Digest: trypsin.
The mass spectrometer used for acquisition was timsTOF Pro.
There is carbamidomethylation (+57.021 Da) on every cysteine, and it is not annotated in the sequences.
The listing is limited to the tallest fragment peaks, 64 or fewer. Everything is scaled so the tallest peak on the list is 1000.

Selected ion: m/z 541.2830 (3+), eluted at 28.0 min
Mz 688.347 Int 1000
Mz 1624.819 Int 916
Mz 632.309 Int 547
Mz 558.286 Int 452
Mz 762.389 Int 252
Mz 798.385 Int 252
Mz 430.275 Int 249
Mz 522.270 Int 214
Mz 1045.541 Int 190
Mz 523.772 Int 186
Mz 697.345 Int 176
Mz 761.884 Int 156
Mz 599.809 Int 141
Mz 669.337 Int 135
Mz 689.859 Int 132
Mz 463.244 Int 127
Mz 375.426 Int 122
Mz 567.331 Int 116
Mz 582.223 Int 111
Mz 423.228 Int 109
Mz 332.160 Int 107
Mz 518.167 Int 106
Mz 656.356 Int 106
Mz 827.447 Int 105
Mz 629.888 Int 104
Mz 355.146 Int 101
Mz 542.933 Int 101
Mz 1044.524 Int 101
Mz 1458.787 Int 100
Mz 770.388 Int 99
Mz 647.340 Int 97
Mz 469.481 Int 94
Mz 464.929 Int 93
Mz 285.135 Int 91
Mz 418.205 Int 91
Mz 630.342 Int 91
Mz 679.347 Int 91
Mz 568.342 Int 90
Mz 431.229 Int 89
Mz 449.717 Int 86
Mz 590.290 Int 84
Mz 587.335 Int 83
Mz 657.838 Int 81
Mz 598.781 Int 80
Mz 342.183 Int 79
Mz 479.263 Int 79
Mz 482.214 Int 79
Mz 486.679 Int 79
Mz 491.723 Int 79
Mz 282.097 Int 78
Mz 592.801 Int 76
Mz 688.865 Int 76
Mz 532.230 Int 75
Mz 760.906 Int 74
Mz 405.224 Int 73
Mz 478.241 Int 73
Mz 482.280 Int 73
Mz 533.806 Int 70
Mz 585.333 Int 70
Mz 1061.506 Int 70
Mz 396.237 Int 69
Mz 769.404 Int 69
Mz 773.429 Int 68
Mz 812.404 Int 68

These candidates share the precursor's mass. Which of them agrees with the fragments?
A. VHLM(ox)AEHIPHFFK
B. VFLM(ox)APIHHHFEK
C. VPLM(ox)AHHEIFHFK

Option B. Count the b and y ions that match: 3 for A, 7 for B and 2 for C.

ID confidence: high, 99%
Fragment ions:
mz,ion
423.228,y3
697.345,y5
1044.524,y8
558.286,y9 2+
688.347,y11 2+
761.884,y12 2+
463.244,b8 2+
679.347,y11-H2O 2+
332.160,internal LM(ox)A
762.389,y12 2+ isotope